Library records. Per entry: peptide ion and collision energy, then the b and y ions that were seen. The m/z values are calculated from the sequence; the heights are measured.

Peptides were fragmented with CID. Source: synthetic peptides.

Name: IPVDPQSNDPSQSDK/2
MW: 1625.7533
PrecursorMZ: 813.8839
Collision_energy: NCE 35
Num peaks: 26
310.213 9 b3
349.172 38 y3
388.675 5 y7 2+
425.239 216 b4
477.230 20 y4
489.212 5 y9 2+
522.292 6 b5
553.241 98 y10 2+
564.262 18 y5
601.768 141 y11 2+
650.351 112 b6
659.281 85 y12 2+
661.315 999 y6
737.383 56 b7
757.342 288 y14 2+
776.342 69 y7
851.426 26 b8
890.385 49 y8
966.453 693 b9
977.417 153 y9
1063.505 9 b10
1150.537 33 b11
1202.528 630 y11
1278.596 19 b12
1317.555 146 y12
1416.624 54 y13

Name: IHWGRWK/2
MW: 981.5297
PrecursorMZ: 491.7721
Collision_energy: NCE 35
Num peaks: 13
147.113 8 y1
251.150 478 b2
333.192 16 y2
366.701 11 y5 2+
418.719 45 b6 2+
435.230 475 y6 2+
437.230 141 b3
494.251 1 b4
546.315 181 y4
650.352 21 b5
732.394 999 y5
836.431 35 b6
869.453 10 y6

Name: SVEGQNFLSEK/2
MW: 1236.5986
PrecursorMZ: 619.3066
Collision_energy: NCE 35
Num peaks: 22
187.108 111 b2
276.155 56 y2
312.174 2 y5 2+
316.150 112 b3
363.187 577 y3
369.195 2 y6 2+
373.172 29 b4
433.224 11 y7 2+
461.735 8 y8 2+
476.271 272 y4
501.230 65 b5
526.256 999 y9 2+
575.791 58 y10 2+
623.340 41 y5
737.383 332 y6
762.342 50 b7
865.441 122 y7
875.426 128 b8
922.463 752 y8
962.458 31 b9
1051.505 851 y9
1091.500 41 b10

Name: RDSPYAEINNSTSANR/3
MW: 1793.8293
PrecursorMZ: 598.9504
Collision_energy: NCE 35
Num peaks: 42
175.119 16 y1
180.087 2 b3 2+
272.135 29 b2
274.643 5 y5 2+
289.162 111 y2
310.145 14 b5 2+
318.159 4 y6 2+
345.664 60 b6 2+
359.167 19 b3
360.199 158 y3
375.180 41 y7 2+
410.185 285 b7 2+
432.202 150 y8 2+
447.231 353 y4
456.220 7 b4
466.727 583 b8 2+
488.744 175 y9 2+
523.749 162 b9 2+
548.279 450 y5
553.265 80 y10 2+
580.770 999 b10 2+
588.784 109 y11 2+
619.283 139 b5
624.286 629 b11 2+
635.311 322 y6
670.315 7 y12 2+
674.810 232 b12 2+
690.321 126 b6
718.326 165 b13 2+
718.842 165 y13 2+
749.354 255 y7
753.845 184 b14 2+
762.358 14 y14 2+
810.866 148 b15 2+
819.363 674 b7
863.397 356 y8
932.447 210 b8
976.481 32 y9
1046.490 69 b9
1105.523 6 y10
1160.533 10 b10
1247.565 4 b11

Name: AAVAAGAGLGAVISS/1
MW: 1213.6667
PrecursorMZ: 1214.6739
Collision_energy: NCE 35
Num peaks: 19
384.224 2 b5
441.246 19 b6
512.283 31 b7
533.293 10 y6
569.304 51 b8
646.377 20 y7
682.388 167 b9
703.398 89 y8
739.410 193 b10
774.436 28 y9
810.447 453 b11
831.457 85 y10
902.494 71 y11
909.515 999 b12
973.531 78 y12
1022.599 966 b13
1072.600 24 y13
1109.631 746 b14
1143.637 2 y14

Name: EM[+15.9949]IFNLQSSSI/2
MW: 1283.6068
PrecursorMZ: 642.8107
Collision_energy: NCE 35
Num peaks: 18
219.134 108 y2
277.085 145 b2
306.166 47 y3
390.169 80 b3
393.198 309 y4
521.257 666 y5
537.238 203 b4
634.341 999 y6
651.281 81 b5
748.384 363 y7
764.365 539 b6
892.423 572 b7
895.452 219 y8
979.455 179 b8
1008.536 11 y9
1066.487 196 b9
1153.519 114 b10
1155.571 9 y10

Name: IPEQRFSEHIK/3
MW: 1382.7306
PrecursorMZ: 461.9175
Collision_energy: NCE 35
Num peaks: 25
147.113 5 y1
199.132 2 y3 2+
211.144 22 b2
260.197 8 y2
307.169 1 y5 2+
312.677 5 b5 2+
340.187 11 b3
380.703 4 y6 2+
386.211 16 b6 2+
397.256 9 y3
429.727 6 b7 2+
468.245 1 b4
494.248 4 b8 2+
522.783 70 y8 2+
526.298 2 y4
562.778 79 b9 2+
587.304 281 y9 2+
613.330 2 y5
619.320 63 b10 2+
624.346 1 b5
635.831 999 y10 2+
760.399 3 y6
771.415 1 b6
1044.558 1 y8
1124.548 1 b9

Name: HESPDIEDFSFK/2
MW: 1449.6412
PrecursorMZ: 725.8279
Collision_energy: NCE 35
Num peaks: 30
267.109 292 b2
294.181 26 y2
340.156 1 b6 2+
354.141 95 b3
381.213 36 y3
443.221 4 y7 2+
451.194 8 b4
462.191 3 b8 2+
500.735 1 y8 2+
528.282 302 y4
535.725 3 b9 2+
549.261 47 y9 2+
566.221 83 b5
579.241 8 b10 2+
592.777 7 y10 2+
643.309 90 y5
652.775 5 b11 2+
657.298 18 y11 2+
679.305 41 b6
772.351 82 y6
808.347 68 b7
885.435 184 y7
923.374 279 b8
1000.462 56 y8
1070.443 42 b9
1097.515 551 y9
1157.475 51 b10
1184.547 999 y10
1304.543 55 b11
1313.590 218 y11

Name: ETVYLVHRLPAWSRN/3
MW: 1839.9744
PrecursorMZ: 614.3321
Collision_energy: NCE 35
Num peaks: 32
231.098 32 b2
289.162 15 y2
317.159 15 y5 2+
330.166 29 b3
365.685 135 y6 2+
376.194 47 y3
421.724 27 b7 2+
422.227 27 y7 2+
493.229 54 b4
499.775 157 b8 2+
500.278 360 y8 2+
556.317 380 b9 2+
562.273 172 y4
568.807 534 y9 2+
604.843 999 b10 2+
606.313 494 b5
618.341 140 y10 2+
633.310 92 y5
640.362 26 b11 2+
674.883 533 y11 2+
705.382 122 b6
730.363 535 y6
733.401 50 b12 2+
756.415 646 y12 2+
805.949 530 y13 2+
842.441 44 b7
843.447 121 y7
854.968 501 b14 2+
856.473 65 y14 2+
998.542 47 b8
999.548 28 y8
1111.626 28 b9

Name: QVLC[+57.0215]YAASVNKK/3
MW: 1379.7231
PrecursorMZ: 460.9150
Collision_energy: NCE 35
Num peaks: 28
138.108 6 y2 2+
147.113 9 y1
195.129 3 y3 2+
228.134 23 b2
244.663 15 y4 2+
275.208 8 y2
288.179 87 y5 2+
323.698 324 y6 2+
341.218 35 b3
359.216 424 y7 2+
389.251 64 y3
440.748 316 y8 2+
488.319 74 y4
501.249 5 b4
520.763 539 y9 2+
575.351 233 y5
577.305 999 y10 2+
617.816 73 b11 2+
626.840 27 y11 2+
646.388 602 y6
664.312 5 b5
717.425 225 y7
735.349 4 b6
806.387 2 b7
880.489 6 y8
893.419 1 b8
992.487 1 b9
1106.530 1 b10

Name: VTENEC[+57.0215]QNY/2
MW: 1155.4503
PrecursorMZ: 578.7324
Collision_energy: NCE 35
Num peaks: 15
182.081 330 y1
201.123 62 b2
296.124 500 y2
330.166 103 b3
424.183 395 y3
444.209 278 b4
573.251 81 b5
584.213 514 y4
713.256 183 y5
733.282 448 b6
827.299 239 y6
861.341 701 b7
956.341 37 y7
975.384 999 b8
1057.389 3 y8